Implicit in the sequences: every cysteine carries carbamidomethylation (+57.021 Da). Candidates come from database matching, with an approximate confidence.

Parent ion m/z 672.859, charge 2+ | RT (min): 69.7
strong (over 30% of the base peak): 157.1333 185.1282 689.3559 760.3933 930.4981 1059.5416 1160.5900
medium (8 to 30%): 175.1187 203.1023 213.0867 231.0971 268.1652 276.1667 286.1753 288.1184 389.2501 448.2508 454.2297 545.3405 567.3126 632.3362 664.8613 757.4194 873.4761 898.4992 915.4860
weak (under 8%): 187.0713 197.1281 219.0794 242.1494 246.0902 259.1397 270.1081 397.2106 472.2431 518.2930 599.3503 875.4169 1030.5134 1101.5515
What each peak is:
mz,ion
175.1187,y_1
276.1667,y_2
389.2501,y_3
518.2930,y_4
632.3362,y_5
689.3559,y_6
760.3933,y_7
873.4761,y_8
930.4981,y_9
1059.5416,y_10
1160.5900,y_11
185.1282,b_2
286.1753,b_3
472.2431,b_5
259.1397,y_2-NH3
268.1652,b_3-H2O
397.2106,b_4-H2O
454.2297,b_5-H2O
567.3126,b_6-H2O
157.1333,a_2
187.0713,internal EG
203.1023,internal TE-CO
213.0867,internal TE-H2O
231.0971,internal TE
242.1494,internal GLA
270.1081,internal TEG-H2O
288.1184,internal TEG
Best candidate: ALTEGLAGNEITR [99%]
Molecular formula: C56H97N17O21
Intensity explained: 85%
Observed mass: 1343.703 Da
Probable second peptide in the scan: MNADGTPDIGSIR, 2+, precursor 673.82. Ions: b_2 246.0902, y_5 545.3405, y_7 757.4194, y_9 915.4860, y_10 1030.5134, y_11 1101.5515

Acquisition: Organisms in this study: Alteromonas macleodii and Ruegeria pomeroyi DSS-3. Sample conditions: strain: DSS-3; material: cells; medium: acetate. The sample was digested using trypsin. The spectra were recorded on Orbitrap Fusion.